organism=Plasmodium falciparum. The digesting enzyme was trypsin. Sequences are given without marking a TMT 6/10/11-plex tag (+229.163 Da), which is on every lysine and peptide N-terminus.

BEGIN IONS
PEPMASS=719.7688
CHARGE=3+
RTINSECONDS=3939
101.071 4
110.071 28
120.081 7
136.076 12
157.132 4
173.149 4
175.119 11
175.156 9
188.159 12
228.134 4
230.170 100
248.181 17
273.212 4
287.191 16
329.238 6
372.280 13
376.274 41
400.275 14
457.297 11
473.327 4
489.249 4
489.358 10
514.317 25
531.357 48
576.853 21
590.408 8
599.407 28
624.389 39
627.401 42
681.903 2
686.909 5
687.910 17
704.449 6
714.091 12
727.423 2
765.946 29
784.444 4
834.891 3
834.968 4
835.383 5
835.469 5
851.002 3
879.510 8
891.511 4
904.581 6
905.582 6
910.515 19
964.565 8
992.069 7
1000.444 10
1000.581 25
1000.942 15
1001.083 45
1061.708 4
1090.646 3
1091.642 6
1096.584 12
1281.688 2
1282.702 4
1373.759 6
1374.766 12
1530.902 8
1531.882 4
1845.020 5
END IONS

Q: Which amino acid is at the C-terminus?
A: Lysine, symbol K.

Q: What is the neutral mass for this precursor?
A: Subtract 1.00728 from the m/z and multiply the result by 3: 2156.285 Da.

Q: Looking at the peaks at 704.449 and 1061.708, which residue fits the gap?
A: The match is lysine (K) with a TMT 6/10/11-plex tag: gap 357.259, residue mass 357.258.

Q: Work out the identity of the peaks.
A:
| m/z | ion |
|---|---|
| 376.274 | y1 +K |
| 489.358 | y2 +I |
| 590.408 | y3 +T |
| 704.449 | y4 +N |
| 1061.708 | y5 +K |
| 531.357 | y5 2+ |
| 624.389 | y7 2+ +AD |
| 681.903 | y8 2+ +D |
| 765.946 | y10 2+ +PA |
| 851.002 | y12 2+ +GI |
| 879.510 | y13 2+ +G |
| 287.191 | b1 +G |
| 400.275 | b2 +I |
| 457.297 | b3 +G |
| 514.317 | b4 +G |
| 627.401 | b5 +I |
| 910.515 | b8 +PAD |
| 1096.584 | b10 +AD |
| 727.423 | b11 2+ +K |
| 784.444 | b12 2+ +N |
| 834.968 | b13 2+ +T |
| 891.511 | b14 2+ +I |
| 372.280 | a2 |
| 599.407 | a5 |
| 714.091 | parent-NH3 3+ |
| 228.134 | int IGG |
| 230.170 | tag ion |
| 835.469 | b13 2+ 13C |

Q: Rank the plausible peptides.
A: GIGGIPADADKNTIK (99%)

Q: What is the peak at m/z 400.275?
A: The identity of the m/z 400.275 peak is b2: the first 2 residues (GI), charge 1+.

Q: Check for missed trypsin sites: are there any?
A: 1, located after K11.

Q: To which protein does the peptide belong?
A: 60S ribosomal protein L13 (PF3D7_0814000, Q8IAX6), residues 135 to 149.